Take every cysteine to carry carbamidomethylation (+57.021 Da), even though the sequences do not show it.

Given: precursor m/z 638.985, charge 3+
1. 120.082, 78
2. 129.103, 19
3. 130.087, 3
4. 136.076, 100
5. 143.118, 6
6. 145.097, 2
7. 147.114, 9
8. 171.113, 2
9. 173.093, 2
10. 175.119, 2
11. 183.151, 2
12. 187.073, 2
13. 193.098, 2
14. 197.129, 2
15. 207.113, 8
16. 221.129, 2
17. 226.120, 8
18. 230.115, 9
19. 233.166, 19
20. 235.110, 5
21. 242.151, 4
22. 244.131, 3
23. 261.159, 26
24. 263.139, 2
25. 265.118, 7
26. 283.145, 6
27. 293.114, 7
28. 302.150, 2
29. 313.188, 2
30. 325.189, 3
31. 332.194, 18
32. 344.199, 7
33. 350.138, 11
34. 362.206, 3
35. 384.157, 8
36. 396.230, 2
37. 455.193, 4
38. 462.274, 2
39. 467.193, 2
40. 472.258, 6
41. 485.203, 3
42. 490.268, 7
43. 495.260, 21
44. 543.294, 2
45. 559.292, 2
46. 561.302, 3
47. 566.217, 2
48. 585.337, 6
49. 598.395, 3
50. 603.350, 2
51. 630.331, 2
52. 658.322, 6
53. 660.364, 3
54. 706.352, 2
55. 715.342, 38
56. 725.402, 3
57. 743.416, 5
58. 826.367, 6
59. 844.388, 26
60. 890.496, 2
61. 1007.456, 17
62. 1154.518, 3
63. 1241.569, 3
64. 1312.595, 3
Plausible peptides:
1. LFTAGIASFYEGYYANK, probability 0.99
PTMs: none | Molecular formula: C92H127N19O26 | Calculated mass: 1913.9200 Da | Share of listed intensity explained: 89% | Bond coverage: 13 of 16 | Stretches of unproven order: L1-F2, A4-G5, A15-N16
Annotation:
1. 120.082, 78 immonium F
2. 129.103, 19 y1-H2O+
3. 130.087, 3 y1-NH3+
4. 136.076, 100 immonium Y
5. 143.118, 6 internal-GI-CO
6. 145.097, 2 internal-TA-CO
7. 147.114, 9 y1+
8. 171.113, 2 internal-GI
9. 173.093, 2 internal-TA
10. 175.119, 2 n/a
11. 183.151, 2 n/a
12. 187.073, 2 internal-EG
13. 193.098, 2 n/a
14. 197.129, 2 n/a
15. 207.113, 8 internal-SF-CO
16. 221.129, 2 n/a
17. 226.120, 8 n/a
18. 230.115, 9 internal-TAG
19. 233.166, 19 a2+
20. 235.110, 5 internal-SF
21. 242.151, 4 internal-AGI
22. 244.131, 3 y2-NH3+
23. 261.159, 26 b2+
24. 263.139, 2 n/a
25. 265.118, 7 internal-YE-CO
26. 283.145, 6 n/a
27. 293.114, 7 internal-YE
28. 302.150, 2 n/a
29. 313.188, 2 internal-AGIA
30. 325.189, 3 n/a
31. 332.194, 18 y3+
32. 344.199, 7 b3-H2O+
33. 350.138, 11 internal-YEG
34. 362.206, 3 b3+
35. 384.157, 8 internal-GYY
36. 396.230, 2 n/a
37. 455.193, 4 internal-GYYA
38. 462.274, 2 a5+
39. 467.193, 2 n/a
40. 472.258, 6 b5-H2O+
41. 485.203, 3 n/a
42. 490.268, 7 b5+
43. 495.260, 21 y4+
44. 543.294, 2 n/a
45. 559.292, 2 n/a
46. 561.302, 3 n/a
47. 566.217, 2 n/a
48. 585.337, 6 b6-H2O+
49. 598.395, 3 n/a
50. 603.350, 2 b6+
51. 630.331, 2 n/a
52. 658.322, 6 y5+
53. 660.364, 3 n/a
54. 706.352, 2 n/a
55. 715.342, 38 y6+
56. 725.402, 3 n/a
57. 743.416, 5 b8-H2O+
58. 826.367, 6 y7-H2O+
59. 844.388, 26 y7+
60. 890.496, 2 n/a
61. 1007.456, 17 y8+
62. 1154.518, 3 y9+
63. 1241.569, 3 y10+
64. 1312.595, 3 y11+

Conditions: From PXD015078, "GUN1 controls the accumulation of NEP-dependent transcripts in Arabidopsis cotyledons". This one is from Arabidopsis thaliana. Experimental condition: strain: Col-0; genotype: wild type; material: seedlings (cotyledons); treatment: lincomycin; time: 6 days after sowing; extract: soluble protein fraction. Protease for the digest: trypsin. Mass spectrometer: Q Exactive.